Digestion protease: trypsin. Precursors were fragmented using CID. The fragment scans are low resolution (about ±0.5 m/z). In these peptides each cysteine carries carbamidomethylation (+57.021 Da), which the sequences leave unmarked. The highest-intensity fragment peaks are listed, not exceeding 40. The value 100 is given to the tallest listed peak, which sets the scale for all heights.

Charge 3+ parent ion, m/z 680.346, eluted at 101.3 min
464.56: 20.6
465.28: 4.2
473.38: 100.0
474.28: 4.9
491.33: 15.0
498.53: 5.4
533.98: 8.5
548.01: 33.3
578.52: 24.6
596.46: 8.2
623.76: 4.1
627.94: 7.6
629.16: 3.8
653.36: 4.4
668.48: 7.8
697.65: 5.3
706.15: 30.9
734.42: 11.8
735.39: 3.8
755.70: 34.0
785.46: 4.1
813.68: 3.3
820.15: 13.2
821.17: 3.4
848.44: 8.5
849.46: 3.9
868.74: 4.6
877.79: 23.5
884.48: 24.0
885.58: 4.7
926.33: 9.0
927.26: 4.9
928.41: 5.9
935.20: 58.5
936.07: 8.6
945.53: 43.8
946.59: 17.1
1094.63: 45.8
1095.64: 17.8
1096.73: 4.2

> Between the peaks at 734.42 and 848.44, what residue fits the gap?
Here the gap is 114.02, a match for asparagine (N) with its residue mass of 114.04.

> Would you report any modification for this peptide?
The answer is no.

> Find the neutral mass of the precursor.
2038.016 Da; that is (m/z − 1.00728) times 3.

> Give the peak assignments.
y4 = 491.33 | y7 +GGE = 734.42 | y8 +N = 848.44 | y9 +P = 945.53 | y9++ = 473.38 | y11++ +PL = 578.52 | y12++ +V = 627.94 | y13++ +R = 706.15 | y14++ +V = 755.70 | y15++ +E = 820.15 | y16++ +D = 877.79 | y17++ +D = 935.20 | b7 = 785.46 | b8 +V = 884.48 | b10 +PL = 1094.63 | b10++ = 548.01 | b11++ +P = 596.46 | b12++ +N = 653.36 | y7 M+1 = 735.39 | y8 M+1 = 849.46 | b8 M+1 = 885.58 | y9 M+1 = 946.59 | b10 M+1 = 1095.64

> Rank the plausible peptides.
1. GLDDEVRVPLPNGGEMNVK - almost certain

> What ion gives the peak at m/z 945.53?
m/z 945.53 is due to y9, that is, the last 9 residues (PNGGEMNVK), charge 1+.

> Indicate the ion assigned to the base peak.
It is y9++ at m/z 473.38: the last 9 residues (PNGGEMNVK), charge 2+.